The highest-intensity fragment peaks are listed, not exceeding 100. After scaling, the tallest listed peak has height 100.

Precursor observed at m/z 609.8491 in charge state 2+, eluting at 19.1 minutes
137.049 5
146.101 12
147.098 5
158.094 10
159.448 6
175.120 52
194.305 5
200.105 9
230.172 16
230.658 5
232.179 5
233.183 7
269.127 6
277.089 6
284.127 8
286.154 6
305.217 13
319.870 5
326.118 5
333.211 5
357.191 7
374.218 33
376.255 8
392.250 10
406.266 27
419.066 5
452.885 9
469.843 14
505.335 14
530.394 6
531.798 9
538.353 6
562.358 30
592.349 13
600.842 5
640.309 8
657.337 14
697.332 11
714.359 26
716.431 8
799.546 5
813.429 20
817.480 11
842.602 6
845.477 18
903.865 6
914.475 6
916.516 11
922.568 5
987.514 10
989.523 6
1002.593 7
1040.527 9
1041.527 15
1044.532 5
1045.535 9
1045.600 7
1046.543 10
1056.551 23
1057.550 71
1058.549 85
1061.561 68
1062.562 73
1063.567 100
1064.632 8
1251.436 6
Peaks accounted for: 175.120 y1 +R | 374.218 y3 +AQ | 657.337 y6 +PGE | 714.359 y7 +G | 813.429 y8 +V | 406.266 b1 +(tmtpro)-T | 505.335 b2 +V | 562.358 b3 +G | 716.431 b5 +PG | 845.477 b6 +E | 916.516 b7 +A | 158.094 y1-NH3 | 286.154 y2-NH3 | 357.191 y3-NH3 | 640.309 y6-NH3 | 697.332 y7-NH3 | 817.480 a6 | 600.842 precursor-H2O^2+ | 284.127 internal-PGE | 305.217 whole tag
Candidate sequences:
1. (tmtpro)-TVGPGEAQR [99%]
Elemental formula: C45[13C]7H88N14[15N]2O17 | Mass error: +12.1 ppm | Matched intensity: 31% | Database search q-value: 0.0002 | Protein's organism: Mus musculus | Order not shown by the fragments: P4-G5

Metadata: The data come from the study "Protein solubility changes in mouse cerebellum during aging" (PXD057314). The sample originates from Mus musculus. Experimental condition: run type: fraction series; material: cerebellum; fraction: 42. The proteins were cleaved with trypsin. Fragment spectra were generated by HCD and measured on Orbitrap Exploris 480.